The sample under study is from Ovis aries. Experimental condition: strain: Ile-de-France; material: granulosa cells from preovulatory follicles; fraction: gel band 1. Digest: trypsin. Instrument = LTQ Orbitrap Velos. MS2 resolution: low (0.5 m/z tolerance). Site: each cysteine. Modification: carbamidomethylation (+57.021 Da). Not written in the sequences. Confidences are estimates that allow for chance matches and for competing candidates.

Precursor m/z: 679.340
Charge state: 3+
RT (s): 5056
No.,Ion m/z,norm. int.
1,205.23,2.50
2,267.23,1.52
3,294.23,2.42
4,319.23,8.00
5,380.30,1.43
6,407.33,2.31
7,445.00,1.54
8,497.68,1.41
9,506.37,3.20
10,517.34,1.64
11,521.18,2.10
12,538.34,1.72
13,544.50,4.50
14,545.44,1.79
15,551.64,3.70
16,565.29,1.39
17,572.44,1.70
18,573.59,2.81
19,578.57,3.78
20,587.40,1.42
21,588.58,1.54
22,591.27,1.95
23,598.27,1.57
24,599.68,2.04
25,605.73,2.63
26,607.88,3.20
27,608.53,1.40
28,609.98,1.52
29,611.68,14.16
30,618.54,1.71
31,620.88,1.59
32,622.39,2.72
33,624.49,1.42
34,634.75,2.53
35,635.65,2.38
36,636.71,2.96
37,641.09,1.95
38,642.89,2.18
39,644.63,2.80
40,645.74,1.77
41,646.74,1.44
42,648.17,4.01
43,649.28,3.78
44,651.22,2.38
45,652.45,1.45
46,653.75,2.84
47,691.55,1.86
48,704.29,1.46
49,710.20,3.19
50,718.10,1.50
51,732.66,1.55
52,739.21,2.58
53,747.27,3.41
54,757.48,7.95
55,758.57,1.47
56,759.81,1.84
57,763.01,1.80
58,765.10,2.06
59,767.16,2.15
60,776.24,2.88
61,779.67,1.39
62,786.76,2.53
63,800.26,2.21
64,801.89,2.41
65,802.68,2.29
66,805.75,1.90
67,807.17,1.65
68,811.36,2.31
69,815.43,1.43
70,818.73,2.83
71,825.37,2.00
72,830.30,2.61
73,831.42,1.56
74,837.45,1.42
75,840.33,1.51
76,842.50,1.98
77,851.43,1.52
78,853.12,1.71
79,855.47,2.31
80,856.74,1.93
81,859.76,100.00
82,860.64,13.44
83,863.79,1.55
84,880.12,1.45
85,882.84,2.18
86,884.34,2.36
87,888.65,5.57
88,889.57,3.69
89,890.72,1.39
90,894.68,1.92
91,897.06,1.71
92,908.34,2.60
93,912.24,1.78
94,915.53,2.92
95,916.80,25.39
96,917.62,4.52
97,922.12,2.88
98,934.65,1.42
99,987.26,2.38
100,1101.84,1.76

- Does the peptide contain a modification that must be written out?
  No, there is none to report.

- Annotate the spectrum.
  294.23: y2 +FK
407.33: y3 +L
757.48: y6 +NVH
888.65: y7 +M
551.64: y9++ +NV
859.76: y14++
916.80: y15++ +N
611.68: y15+++
205.23: b2 +GF
319.23: b3 +N
758.57: y6 iso1
889.57: y7 iso1

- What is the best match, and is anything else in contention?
  GFNPQDYLNVMNVHLFK
Confidence: almost certain

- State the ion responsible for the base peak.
  You are looking at y14++ at m/z 859.76, which corresponds to the last 14 residues (PQDYLNVMNVHLFK), charge 2+.